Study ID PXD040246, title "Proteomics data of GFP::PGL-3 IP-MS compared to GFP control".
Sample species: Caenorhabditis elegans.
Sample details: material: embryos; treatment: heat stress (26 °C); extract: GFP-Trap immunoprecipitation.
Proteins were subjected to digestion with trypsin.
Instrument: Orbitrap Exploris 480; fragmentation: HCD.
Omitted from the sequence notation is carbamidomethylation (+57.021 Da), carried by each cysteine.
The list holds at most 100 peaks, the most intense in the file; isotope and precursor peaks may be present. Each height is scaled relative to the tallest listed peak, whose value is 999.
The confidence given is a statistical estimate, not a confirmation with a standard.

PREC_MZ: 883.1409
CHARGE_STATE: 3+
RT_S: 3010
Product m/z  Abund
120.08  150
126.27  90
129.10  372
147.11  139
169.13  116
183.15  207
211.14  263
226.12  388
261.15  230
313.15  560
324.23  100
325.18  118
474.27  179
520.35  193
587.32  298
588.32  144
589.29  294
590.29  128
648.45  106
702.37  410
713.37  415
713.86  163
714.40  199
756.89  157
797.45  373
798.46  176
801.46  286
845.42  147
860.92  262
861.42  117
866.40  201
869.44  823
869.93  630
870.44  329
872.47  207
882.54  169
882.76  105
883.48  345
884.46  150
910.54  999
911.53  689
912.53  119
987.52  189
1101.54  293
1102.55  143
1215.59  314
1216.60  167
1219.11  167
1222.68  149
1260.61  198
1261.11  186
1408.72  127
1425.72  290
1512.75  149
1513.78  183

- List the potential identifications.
  FDKPVPLIPQSPLNNDAVIDNVNK
Match confidence: 0.99

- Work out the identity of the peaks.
  147.11 (y1), 261.15 (y2), 474.27 (y4), 589.29 (y5), 702.37 (y6), 801.46 (y7), 872.47 (y8), 987.52 (y9), 1101.54 (y10), 1215.59 (y11), 1425.72 (y13), 713.37 (y13^2), 1512.75 (y14), 756.89 (y14^2), 869.44 (y16^2), 587.32 (b5), 797.45 (b7), 910.54 (b8), 1222.68 (b11), 129.10 (y1-H2O), 1408.72 (y13-NH3), 860.92 (y16-NH3^2), 882.54 (a8), 183.15 (int. PL-CO), 211.14 (int. PL), 226.12 (int. PQ), 313.15 (int. PQS), 324.23 (int. PLI), 120.08 (F immonium), 588.32 (b5 isotope), 713.86 (y13^2 isotope), 798.46 (b7 isotope), 861.42 (y16-NH3^2 isotope), 869.93 (y16^2 isotope), 870.44 (y16^2 2nd isotope), 911.53 (b8 isotope), 1102.55 (y10 isotope)

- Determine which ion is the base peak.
  The peak at m/z 910.54 comes from b8, that is, the first 8 residues (FDKPVPLI), charge 1+.